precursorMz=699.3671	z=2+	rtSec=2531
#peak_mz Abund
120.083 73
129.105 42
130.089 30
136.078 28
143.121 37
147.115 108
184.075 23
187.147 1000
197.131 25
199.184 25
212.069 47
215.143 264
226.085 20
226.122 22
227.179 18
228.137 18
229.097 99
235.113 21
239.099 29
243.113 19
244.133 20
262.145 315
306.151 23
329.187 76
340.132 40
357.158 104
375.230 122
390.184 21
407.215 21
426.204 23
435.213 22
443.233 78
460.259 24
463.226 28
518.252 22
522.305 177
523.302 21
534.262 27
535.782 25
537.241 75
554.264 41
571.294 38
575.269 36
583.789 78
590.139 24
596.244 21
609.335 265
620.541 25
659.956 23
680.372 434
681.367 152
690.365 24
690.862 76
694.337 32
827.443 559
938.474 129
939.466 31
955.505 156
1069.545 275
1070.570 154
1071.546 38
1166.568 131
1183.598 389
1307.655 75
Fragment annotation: {"120.083": "imm F", "129.105": "y1-18", "130.089": "y1-17", "147.115": "y1", "187.147": "a2", "197.131": "b2-18", "215.143": "b2", "228.137": "int(LN)", "229.097": "int(NN)", "235.113": "int(SF)", "243.113": "int(NQ)", "244.133": "y2-18", "262.145": "y2", "306.151": "int(FAS)", "329.187": "b3", "357.158": "int(NNQ)", "375.230": "y3", "390.184": "int(NQF)", "426.204": "b4-17", "443.233": "b4", "463.226": "int(SFID)", "522.305": "y4", "554.264": "b5-17", "571.294": "b5", "583.789": "y10-17^2", "609.335": "y5", "680.372": "y6", "690.365": "prec-18^2", "827.443": "y7", "938.474": "y8-17", "955.505": "y8", "1069.545": "y9", "1166.568": "y10-17", "1183.598": "y10"}
ID: TLNNQFASFIDK
Assignment confidence: probable, 90%
Molecular formula: C63H96N16O20; Monoisotopic mass: 1396.6987 Da; Bond coverage: 10 of 11; Residues whose order the peaks leave open: T1-L2

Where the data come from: Sample from Homo sapiens. Enzyme used for proteolysis: trypsin. Fragmentation = HCD.